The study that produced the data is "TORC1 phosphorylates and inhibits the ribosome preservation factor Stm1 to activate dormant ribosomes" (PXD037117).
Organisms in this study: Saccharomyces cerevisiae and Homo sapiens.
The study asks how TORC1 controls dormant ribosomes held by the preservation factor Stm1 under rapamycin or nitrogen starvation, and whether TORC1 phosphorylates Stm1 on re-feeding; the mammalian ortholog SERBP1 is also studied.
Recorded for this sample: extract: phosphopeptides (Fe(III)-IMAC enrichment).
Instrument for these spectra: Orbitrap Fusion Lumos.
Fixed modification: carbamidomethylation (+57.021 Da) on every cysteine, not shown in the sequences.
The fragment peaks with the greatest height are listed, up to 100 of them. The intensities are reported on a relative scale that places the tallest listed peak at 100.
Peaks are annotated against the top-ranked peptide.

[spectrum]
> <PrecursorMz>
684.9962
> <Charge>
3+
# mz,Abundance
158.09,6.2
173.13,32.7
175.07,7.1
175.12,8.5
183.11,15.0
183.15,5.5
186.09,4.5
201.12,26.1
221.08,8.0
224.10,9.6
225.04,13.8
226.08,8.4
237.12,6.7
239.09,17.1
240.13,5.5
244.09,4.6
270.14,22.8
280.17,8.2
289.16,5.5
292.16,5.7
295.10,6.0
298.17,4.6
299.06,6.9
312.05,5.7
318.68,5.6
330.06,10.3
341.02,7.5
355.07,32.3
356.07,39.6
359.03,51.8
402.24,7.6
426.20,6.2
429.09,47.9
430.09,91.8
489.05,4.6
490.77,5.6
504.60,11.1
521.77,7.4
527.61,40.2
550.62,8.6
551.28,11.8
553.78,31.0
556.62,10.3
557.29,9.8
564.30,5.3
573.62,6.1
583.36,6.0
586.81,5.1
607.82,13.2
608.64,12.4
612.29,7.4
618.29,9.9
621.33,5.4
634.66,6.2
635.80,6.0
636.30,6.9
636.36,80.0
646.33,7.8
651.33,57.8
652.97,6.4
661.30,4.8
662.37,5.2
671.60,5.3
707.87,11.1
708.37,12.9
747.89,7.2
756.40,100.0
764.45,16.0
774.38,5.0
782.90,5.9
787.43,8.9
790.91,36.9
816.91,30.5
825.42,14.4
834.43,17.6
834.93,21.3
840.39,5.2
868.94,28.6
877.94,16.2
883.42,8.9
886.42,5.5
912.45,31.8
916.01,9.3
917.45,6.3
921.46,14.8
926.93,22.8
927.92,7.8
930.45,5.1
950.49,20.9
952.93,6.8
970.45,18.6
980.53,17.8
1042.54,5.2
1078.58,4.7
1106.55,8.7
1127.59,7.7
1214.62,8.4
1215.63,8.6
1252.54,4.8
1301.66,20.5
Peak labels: 158.09 -> y_1-NH3, 173.13 -> a_2, 175.07 -> int. SS, 175.12 -> y_1, 183.11 -> b_2-H2O, 201.12 -> b_2, 270.14 -> b_3-H2O, 280.17 -> int. PLS-H2O, 289.16 -> y_2, 298.17 -> int. PLS, 318.68 -> y_5^2, 402.24 -> y_3, 490.77 -> y_8^2, 564.30 -> y_9^2, 607.82 -> y_10^2, 618.29 -> y_16^3, 636.36 -> y_5, 651.33 -> y_11^2, 707.87 -> y_12^2, 708.37 -> y_12^2+i, 747.89 -> y_13-NH3^2, 756.40 -> y_13^2, 764.45 -> y_6, 790.91 -> y_14-H3PO4^2, 834.43 -> y_15-H3PO4^2, 834.93 -> y_15-H3PO4^2+i, 877.94 -> y_16-H3PO4^2, 883.42 -> y_15^2, 921.46 -> y_17-H3PO4^2, 926.93 -> y_16^2, 970.45 -> y_17^2, 980.53 -> y_8, 1127.59 -> y_9, 1214.62 -> y_10, 1215.63 -> y_10+i, 1301.66 -> y_11
Proposed peptide: LSSSS(+79.97)PLSSFSEKPHLNR [very strong, 98%]
PTMs: phosphorylation on S5 | Molecular formula: C85H138N25O32P | Explained intensity: 45% | Observed mass: 2051.967 Da | Residues whose order the peaks leave open: S4-S5, S11-E12, P14-H15